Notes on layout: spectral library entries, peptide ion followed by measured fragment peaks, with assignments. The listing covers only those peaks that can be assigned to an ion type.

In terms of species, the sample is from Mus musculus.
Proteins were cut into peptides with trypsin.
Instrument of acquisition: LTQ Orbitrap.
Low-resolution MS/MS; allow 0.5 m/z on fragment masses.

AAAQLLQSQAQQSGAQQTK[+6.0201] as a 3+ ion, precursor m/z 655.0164
437.28 [12] b5-H2O;
526.97 [21] y10++;
551.36 [14] b6-NH3;
568.18 [34] b6;
581.48 [15] y5;
619.79 [100] b12++;
634.30 [68] y12++;
696.46 [17] b7;
725.42 [17] y7;
727.26 [34] b15++;
754.86 [29] y14++;
811.58 [24] y15++;
905.92 [15] b18++
P(correct): 0.99

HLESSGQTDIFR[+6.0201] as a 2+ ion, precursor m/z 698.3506
223.19 [5] a2;
251.23 [28] b2;
328.35 [3] y2;
362.20 [18] b3-H2O;
441.36 [14] y3;
554.43 [4] b5;
556.50 [5] y4;
657.49 [6] y5;
689.32 [77] precursor-H2O++;
739.42 [3] b7;
842.60 [11] y7;
929.70 [12] y8;
937.52 [6] b9-H2O;
955.56 [12] b9;
1016.70 [36] y9;
1068.52 [7] b10;
1145.56 [100] y10;
1146.72 [6] y10 M+1;
1215.68 [3] b11;
1258.61 [20] y11
P(correct): 0.99